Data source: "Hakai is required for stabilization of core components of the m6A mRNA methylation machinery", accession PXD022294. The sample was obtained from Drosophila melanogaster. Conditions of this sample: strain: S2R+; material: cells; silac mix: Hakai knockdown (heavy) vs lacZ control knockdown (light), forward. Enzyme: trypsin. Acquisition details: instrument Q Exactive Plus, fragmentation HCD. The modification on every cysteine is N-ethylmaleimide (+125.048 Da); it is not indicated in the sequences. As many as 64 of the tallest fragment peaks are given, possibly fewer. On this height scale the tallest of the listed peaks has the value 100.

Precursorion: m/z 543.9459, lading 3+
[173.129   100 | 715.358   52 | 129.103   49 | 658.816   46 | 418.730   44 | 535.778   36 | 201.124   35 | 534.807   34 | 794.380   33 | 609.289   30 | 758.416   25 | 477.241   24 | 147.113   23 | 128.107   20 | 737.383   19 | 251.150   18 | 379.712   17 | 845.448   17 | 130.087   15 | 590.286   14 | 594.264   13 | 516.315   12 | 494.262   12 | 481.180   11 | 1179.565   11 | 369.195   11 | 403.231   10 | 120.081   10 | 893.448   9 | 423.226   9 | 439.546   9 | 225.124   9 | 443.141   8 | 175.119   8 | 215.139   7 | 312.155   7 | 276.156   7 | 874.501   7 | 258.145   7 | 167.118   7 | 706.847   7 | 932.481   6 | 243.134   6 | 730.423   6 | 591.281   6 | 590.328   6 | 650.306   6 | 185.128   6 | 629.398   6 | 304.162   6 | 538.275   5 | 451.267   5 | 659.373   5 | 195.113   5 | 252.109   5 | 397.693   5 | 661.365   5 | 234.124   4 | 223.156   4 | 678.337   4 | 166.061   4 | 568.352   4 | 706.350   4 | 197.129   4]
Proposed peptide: SILHNNDVKDAFEK [near certain]
Modifications: none; Theoretical neutral mass: 1628.8158 Da; Intensity explained: 67%; Backbone bonds with an ion: 10 of 13; Order not fixed by the main ion series: S1-I2, N5-D7
Identified fragments:
147.113,y1+
276.156,y2+
423.226,y3+
494.262,y4+
609.289,y5+
737.383,y6+
369.195,y6++
418.730,y7++
1179.565,y10+
590.286,y10++
658.816,y11++
439.546,y11+++
715.358,y12++
477.241,y12+++
201.124,b2+
451.267,b4+
794.380,b7+
397.693,b7++
893.448,b8+
129.103,y1-H2O+
130.087,y1-NH3+
258.145,y2-H2O+
591.281,y5-H2O+
650.306,y11-NH3++
706.350,y12-H2O++
706.847,y12-NH3++
173.129,a2+
538.275,precursor-NH3+++
223.156,internal LH-CO
251.150,internal LH
252.109,internal HN
481.180,internal HNND
120.081,imm. F